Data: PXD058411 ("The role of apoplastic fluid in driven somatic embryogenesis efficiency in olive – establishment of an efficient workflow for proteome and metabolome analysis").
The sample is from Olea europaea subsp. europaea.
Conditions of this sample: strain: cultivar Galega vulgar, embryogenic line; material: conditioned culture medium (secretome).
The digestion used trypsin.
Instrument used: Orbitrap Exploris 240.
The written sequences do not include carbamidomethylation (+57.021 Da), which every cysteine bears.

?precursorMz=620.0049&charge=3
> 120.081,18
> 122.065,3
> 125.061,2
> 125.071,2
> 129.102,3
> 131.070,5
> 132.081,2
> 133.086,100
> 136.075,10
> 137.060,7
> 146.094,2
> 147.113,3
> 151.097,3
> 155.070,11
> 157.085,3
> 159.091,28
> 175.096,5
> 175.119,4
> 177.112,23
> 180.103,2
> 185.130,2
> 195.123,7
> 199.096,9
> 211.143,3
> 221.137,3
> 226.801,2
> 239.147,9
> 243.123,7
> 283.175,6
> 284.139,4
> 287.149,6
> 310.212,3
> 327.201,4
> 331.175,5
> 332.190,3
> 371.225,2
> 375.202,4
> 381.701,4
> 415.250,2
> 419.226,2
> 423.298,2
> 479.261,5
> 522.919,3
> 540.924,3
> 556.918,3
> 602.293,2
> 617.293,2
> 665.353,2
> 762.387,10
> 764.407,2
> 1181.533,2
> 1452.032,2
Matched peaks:
m/z 147.113: y1 +K
m/z 332.190: y4 +GGA
m/z 479.261: y5 +F
m/z 665.353: y6 +W
m/z 762.387: y7 +P
m/z 381.701: y7^2
m/z 211.143: b2 +IP
m/z 423.298: b4 +IV
m/z 129.102: y1-H2O
m/z 310.212: PIV internal
m/z 120.081: immonium F
m/z 159.091: immonium W
Assignment: IPIVVTETGWPWFGGAK (prob. 90%)
Modifications: none
Precursor mass error: +5.6 ppm
Matched intensity: 23%
Backbone bonds with an ion: 7 of 16
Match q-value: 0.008
Organism: Olea europaea
Neutral mass: 1856.993 Da